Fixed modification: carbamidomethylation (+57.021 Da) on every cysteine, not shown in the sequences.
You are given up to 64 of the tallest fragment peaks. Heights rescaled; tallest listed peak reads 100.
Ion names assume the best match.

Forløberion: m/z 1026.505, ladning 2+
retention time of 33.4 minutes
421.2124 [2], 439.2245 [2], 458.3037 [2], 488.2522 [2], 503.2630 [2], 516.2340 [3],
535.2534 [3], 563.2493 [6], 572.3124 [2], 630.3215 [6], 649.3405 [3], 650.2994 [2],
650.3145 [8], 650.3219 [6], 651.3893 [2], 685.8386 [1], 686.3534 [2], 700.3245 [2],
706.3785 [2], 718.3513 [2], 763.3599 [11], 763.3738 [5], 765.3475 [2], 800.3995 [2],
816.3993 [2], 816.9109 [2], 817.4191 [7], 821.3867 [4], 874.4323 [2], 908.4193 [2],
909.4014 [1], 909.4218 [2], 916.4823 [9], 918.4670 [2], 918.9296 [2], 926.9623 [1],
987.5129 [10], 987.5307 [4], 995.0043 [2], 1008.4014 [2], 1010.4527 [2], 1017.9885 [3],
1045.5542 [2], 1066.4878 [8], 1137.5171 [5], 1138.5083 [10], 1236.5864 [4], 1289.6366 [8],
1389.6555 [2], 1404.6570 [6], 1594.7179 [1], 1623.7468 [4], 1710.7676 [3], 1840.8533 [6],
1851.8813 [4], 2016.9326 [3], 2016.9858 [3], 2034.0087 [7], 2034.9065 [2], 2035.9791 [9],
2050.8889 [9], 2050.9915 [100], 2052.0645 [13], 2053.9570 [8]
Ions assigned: 458.3037 y4, 706.3785 y6, 1289.6366 y11, 1404.6570 y12, 816.3993 y14^2, 1851.8813 y16, 421.2124 b4, 535.2534 b5, 763.3599 b7, 1594.7179 b14, 817.4191 y7-NH3, 630.3215 b6-H2O, 1017.9885 parent-NH3^2
Likeliest peptide: TVGYNIDPQTEQM[+15.9949]TPITK (confidence 90%)
Mods: oxidation on M13; Elemental formula: C88H142N22O32S; Calculated monoisotopic mass: 2050.9881 Da; Taxon: Chryseobacterium nematophagum; Precursor neutral mass: 2050.995 Da; Stretches of unproven order: T1-V2, G3-Y4, P8-Q12, M13-T14, P15-K18
Probably co-isolated: VIMSGTEVVAGTSGNPNYEK, charge 2, m/z 1027.00; its peaks: 488.2522 b5, 650.3145 y5, 916.4823 b9, 987.5129 b10, 1137.5171 y11, 1236.5864 y12

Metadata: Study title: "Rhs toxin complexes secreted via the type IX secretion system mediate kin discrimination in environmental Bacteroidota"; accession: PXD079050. The sample material stems from Chryseobacterium nematophagum. Overnight culture supernatants were filtered and proteins precipitated with TCA, then digested with trypsin by FASP. Peptides were run by nanoLC on a C18 Aurora column coupled to a timsTOF HT in DDA-PASEF mode. Conditions of this sample: material: culture supernatant (secreted proteins); genotype: wild type; time: overnight culture; extract: TCA precipitation. Proteolytic enzyme: trypsin. Instrument for these spectra: timsTOF HT.